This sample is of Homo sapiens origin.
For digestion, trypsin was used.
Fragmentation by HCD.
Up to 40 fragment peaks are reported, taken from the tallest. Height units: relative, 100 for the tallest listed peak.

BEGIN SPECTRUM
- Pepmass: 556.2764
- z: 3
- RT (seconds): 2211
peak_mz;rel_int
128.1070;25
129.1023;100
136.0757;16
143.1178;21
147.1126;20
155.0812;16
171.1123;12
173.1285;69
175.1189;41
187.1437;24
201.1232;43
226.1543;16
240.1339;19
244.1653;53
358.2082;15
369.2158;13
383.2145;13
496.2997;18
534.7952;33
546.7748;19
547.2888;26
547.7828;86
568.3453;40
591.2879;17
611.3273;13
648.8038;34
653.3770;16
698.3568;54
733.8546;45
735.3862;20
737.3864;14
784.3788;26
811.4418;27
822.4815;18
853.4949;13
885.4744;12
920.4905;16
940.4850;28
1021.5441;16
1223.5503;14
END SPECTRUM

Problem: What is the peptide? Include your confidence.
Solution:
- VTGLN(deam)C(cam)TTNHPINPK 99%

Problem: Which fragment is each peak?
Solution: 129.1023 is y1-H2O; 147.1126 is y1; 173.1285 is a2; 201.1232 is b2; 226.1543 is y2-H2O; 240.1339 is b3-H2O; 244.1653 is y2; 358.2082 is y3; 568.3453 is y5; 591.2879 is y10(2+); 648.8038 is y11(2+); 733.8546 is y13(2+); 784.3788 is y14(2+); 920.4905 is y8; 1021.5441 is y9